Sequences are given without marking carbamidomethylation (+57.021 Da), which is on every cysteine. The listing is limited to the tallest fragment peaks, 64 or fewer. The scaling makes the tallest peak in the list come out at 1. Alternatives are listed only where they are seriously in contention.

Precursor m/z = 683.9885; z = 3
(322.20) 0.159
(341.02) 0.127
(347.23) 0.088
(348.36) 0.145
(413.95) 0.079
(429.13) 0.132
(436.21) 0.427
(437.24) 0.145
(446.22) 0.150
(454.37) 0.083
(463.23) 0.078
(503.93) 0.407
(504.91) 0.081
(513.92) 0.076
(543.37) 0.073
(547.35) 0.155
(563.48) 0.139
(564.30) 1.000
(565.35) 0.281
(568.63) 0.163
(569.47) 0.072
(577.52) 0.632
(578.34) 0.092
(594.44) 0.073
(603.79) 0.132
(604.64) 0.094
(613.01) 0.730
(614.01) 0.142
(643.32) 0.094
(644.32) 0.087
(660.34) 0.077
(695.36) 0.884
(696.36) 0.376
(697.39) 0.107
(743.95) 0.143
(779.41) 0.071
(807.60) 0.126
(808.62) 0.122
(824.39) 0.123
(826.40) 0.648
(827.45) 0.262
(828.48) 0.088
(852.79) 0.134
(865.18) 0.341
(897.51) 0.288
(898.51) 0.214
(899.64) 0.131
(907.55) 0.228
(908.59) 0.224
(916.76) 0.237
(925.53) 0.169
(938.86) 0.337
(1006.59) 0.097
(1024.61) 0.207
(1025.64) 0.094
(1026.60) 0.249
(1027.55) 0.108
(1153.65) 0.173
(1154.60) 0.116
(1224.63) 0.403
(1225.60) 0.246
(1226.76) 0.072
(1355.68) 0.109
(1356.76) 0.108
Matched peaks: 322.20: y2 +FR, 436.21: y3 +N, 564.30: y4 +Q, 695.36: y5 +M, 348.36: y5^2, 826.40: y6 +M, 413.95: y6^2, 897.51: y7 +A, 1026.60: y8 +E, 513.92: y8^2, 563.48: y9^2 +V, 852.79: y14^2, 916.76: y16^2 +GA, 347.23: b4, 446.22: b5 +V, 824.39: b8 +NTY, 925.53: b9 +T, 463.23: b9^2, 1024.61: b10 +V, 1153.65: b11 +E, 577.52: b11^2, 1224.63: b12 +A, 613.01: b12^2, 1355.68: b13 +M, 743.95: b14^2 +M, 865.18: b16^2 +QN, 938.86: b17^2 +F, 547.35: y4-17, 543.37: b6-17, 643.32: b7-18, 454.37: b9-18^2, 503.93: b10-18^2, 603.79: b12-18^2, 907.55: y16-18^2 or b9-18, 437.24: y3 iso1, 565.35: y4 iso1, 696.36: y5 iso1, 827.45: y6 iso1, 898.51: y7 iso1, 1025.64: b10 iso1, 1027.55: y8 iso1, 1154.60: b11 iso1, 1225.60: b12 iso1, 1356.76: b13 iso1
Top candidate: FAGAVNTYTVEAMMQNFR (confidence 99%)
PTMs: none | Formula: C90H136N24O27S2 | Intensity explained: 84% | Cleavages seen: 13 of 17 | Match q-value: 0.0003 | From protein: Proline--tRNA ligase (proS, Q600Q7) | Protein positions: 205-222 | Organism: Mesomycoplasma hyopneumoniae | Order not shown by the fragments: F1-A2, G3-A4, N6-Y8

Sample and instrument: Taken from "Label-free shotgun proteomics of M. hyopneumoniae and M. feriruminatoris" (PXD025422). The study's record names Mesomycoplasma hyopneumoniae 232 and Mycoplasma feriruminatoris. The sample: strain: 232; material: cells; medium: Hayflick medium without glucose with 0.5% sodium pyruvate; time: 48 h growth. Peptides were produced with trypsin as the protease. Fragmentation was carried out by CID, with LTQ Orbitrap Velos as the instrument. Fragment masses are of low resolution, good to about 0.5 m/z.